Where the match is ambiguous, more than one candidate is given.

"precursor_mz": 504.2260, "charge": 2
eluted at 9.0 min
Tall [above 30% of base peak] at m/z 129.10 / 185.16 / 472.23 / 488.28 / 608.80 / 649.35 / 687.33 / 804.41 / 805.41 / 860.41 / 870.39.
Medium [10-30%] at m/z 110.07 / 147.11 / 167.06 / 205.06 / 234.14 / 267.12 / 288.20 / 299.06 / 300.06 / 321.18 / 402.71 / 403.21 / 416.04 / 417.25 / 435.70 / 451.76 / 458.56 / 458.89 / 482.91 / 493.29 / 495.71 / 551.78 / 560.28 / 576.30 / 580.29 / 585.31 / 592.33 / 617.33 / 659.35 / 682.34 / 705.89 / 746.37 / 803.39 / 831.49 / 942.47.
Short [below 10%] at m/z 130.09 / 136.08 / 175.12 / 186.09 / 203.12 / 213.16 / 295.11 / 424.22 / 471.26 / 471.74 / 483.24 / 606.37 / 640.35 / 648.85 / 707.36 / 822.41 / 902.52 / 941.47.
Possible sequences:
- M(ox)GGEEAEIR (prob. 99%)
PTMs: oxidation on M1 | Elemental formula: C39H66N12O17S | Explained intensity: 20% | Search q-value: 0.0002 | Order not fixed by the main ion series: none
Peak labels:
175.12  y1
288.20  y2
417.25  y3
488.28  y4
617.33  y5
746.37  y6
803.39  y7
860.41  y8
205.06  b2
472.23  prec-CH4SO 2+
495.71  prec-NH3 2+
Apparently also in the isolation window: VLKQVHPDTGISSK [z=3] - y1 147.11, b2 213.16, y2 234.14, y3 321.18, y6 592.33, y7 707.36, y8 804.41, y9 941.47

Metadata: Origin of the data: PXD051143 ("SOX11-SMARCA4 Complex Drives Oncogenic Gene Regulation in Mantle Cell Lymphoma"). Sample: Homo sapiens. Sample details: strain: JVM2; material: nuclear protein extract; genotype: BioID2-SOX11 fusion; treatment: doxycycline 0.1 ug/mL and biotin 50 uM; time: 24 h; extract: streptavidin pull-down of biotinylated proteins. Digestion was done with trypsin. Instrument = Orbitrap Fusion Lumos; fragmentation = HCD.